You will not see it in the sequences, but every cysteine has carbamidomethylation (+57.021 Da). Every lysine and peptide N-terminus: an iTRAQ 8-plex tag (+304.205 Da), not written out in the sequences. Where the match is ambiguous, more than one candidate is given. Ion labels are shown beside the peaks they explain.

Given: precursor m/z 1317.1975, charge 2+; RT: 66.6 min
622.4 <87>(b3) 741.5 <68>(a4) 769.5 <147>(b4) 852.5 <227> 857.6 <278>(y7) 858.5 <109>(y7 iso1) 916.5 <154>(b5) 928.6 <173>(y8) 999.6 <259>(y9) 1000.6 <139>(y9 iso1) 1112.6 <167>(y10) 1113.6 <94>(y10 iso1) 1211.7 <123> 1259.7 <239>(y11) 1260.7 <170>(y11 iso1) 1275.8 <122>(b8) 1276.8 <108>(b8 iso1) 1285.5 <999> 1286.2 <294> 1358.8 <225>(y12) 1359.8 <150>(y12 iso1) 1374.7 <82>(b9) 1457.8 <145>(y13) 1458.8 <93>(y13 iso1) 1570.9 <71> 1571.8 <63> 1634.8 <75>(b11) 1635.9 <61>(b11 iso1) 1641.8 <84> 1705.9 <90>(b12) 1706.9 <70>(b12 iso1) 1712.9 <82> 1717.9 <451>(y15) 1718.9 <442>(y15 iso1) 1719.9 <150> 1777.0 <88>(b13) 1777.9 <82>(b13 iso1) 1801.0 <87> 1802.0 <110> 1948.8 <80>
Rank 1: TSEFM[+15.9949]PYVVFIAAPELETLR
Est. probability: 99%
Modifications: oxidation on M5 | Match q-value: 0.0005 | Source protein: Protein associated with LIN7 2, MAGUK p55 family member (Pals2, B5DFE0) | Position in protein: 472-491 | Observed mass: 2632.380 Da

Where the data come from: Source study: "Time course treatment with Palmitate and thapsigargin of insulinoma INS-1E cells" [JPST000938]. The sample originates from Rattus rattus. Sample conditions: material: INS-1E insulinoma cells; strain: INS-1E. Digest: trypsin. The instrument was LTQ Orbitrap Velos, and the fragmentation method was CID. MS2 resolution: low (0.5 m/z tolerance).